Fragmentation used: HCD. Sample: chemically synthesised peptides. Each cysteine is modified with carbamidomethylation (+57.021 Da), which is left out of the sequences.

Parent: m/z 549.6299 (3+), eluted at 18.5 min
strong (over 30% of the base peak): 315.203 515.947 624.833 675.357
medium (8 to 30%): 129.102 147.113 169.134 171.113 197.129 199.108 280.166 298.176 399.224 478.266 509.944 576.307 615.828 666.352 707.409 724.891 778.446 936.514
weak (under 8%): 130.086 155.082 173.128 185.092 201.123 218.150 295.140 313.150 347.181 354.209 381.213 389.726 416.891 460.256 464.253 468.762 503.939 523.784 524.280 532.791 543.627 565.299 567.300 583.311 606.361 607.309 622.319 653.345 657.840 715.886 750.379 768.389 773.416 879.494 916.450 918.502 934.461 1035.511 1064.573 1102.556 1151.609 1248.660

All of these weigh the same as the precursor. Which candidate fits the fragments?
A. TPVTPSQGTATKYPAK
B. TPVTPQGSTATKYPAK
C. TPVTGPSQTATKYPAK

Result: A, TPVTPSQGTATKYPAK. The b and y ions that match come to 26 for A, 21 for B and 19 for C.

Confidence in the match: 99%
Fragment assignments:
m/z 129.102: y1-H2O
m/z 130.086: y1-NH3
m/z 147.113: y1
m/z 169.134: internal-PV-CO
m/z 171.113: a2
m/z 185.092: internal-PS
m/z 197.129: internal-PV
m/z 199.108: b2
m/z 201.123: y2-NH3
m/z 218.150: y2
m/z 280.166: b3-H2O
m/z 295.140: internal-PSQ-H2O
m/z 298.176: b3
m/z 313.150: internal-PSQ
m/z 315.203: y3
m/z 354.209: y6++
m/z 381.213: b4-H2O
m/z 389.726: y7++
m/z 399.224: b4
m/z 460.256: y4-H2O
m/z 464.253: internal-ATKY
m/z 468.762: y9++
m/z 478.266: y4
m/z 515.947: y15+++
m/z 523.784: y10-H2O++
m/z 524.280: y10-NH3++
m/z 532.791: y10++
m/z 543.627: parent-H2O+++
m/z 565.299: b6-H2O
m/z 567.300: y11-H2O++
m/z 576.307: y11++
m/z 583.311: b6
m/z 606.361: y5
m/z 615.828: y12-H2O++
m/z 624.833: y12++
m/z 657.840: b13-H2O++
m/z 666.352: y13-H2O++
m/z 675.357: y13++
m/z 707.409: y6
m/z 715.886: y14-H2O++
m/z 724.891: y14++
m/z 750.379: b8-H2O
m/z 768.389: b8
m/z 773.416: y15++
m/z 778.446: y7
m/z 879.494: y8
m/z 918.502: y9-H2O
m/z 936.514: y9
m/z 1064.573: y10
m/z 1151.609: y11
m/z 1248.660: y12